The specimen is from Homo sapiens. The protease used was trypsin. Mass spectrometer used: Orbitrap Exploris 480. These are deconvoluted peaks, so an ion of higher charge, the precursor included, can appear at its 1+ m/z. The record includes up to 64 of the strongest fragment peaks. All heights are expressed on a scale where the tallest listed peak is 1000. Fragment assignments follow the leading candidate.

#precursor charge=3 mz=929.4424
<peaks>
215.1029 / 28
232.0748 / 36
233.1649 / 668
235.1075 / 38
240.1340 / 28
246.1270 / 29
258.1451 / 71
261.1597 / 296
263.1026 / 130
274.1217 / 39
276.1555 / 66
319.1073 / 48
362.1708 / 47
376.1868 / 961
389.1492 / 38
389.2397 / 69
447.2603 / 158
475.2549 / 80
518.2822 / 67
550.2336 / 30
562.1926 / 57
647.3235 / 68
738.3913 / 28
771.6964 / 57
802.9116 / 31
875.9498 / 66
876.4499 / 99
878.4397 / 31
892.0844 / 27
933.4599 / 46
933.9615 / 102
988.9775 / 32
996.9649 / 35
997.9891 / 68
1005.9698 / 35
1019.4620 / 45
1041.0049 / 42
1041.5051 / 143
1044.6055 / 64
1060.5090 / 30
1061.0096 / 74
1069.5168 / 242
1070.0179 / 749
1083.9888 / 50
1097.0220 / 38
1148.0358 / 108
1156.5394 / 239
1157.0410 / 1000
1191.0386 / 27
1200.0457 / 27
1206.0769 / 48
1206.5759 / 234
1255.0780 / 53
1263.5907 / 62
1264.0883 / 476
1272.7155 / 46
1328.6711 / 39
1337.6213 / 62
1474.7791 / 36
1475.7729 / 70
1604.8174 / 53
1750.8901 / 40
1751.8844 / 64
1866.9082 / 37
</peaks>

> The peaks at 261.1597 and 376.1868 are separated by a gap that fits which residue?
They sit 115.0271 apart, and that matches aspartate (D) (residue mass 115.0269).

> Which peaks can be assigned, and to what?
y2 276.1555, y3 389.2397, y4 518.2822, y5 647.3235, y8 1044.6055, y10 1272.7155, y12 1474.7791, y14 1750.8901, y14^2+ 875.9498, y15^2+ 933.4599, y17^2+ 1041.0049, y18^2+ 1069.5168, y19^2+ 1156.5394, y20^2+ 1206.0769, y21^2+ 1263.5907, b2 261.1597, b3 376.1868, b4 475.2549, y2-H2O 258.1451, y16-NH3^2+ 988.9775, y18-H2O^2+ 1060.5090, y18-NH3^2+ 1061.0096, y19-NH3^2+ 1148.0358, y21-NH3^2+ 1255.0780, b20-NH3^2+ 1191.0386, a2 233.1649, a4 447.2603, internal DV 215.1029, internal C(+71.04)G 232.0748, internal FD-CO 235.1075, internal VC(+71.04)-CO 246.1270, internal FD 263.1026, internal VC(+71.04) 274.1217, internal C(+71.04)GS 319.1073, internal FDV 362.1708, internal DVC(+71.04) 389.1492, y14^2+ 13C 876.4499, y15^2+ 13C 933.9615, y14 13C 1751.8844

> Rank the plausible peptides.
LFDVC(+71.04)GSQDFESDLDRLKEEIEK - probable

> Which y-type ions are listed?
y2, y3, y4, y5, y8, y10, y12, y14, y15, y17, y18, y19, y20 and y21.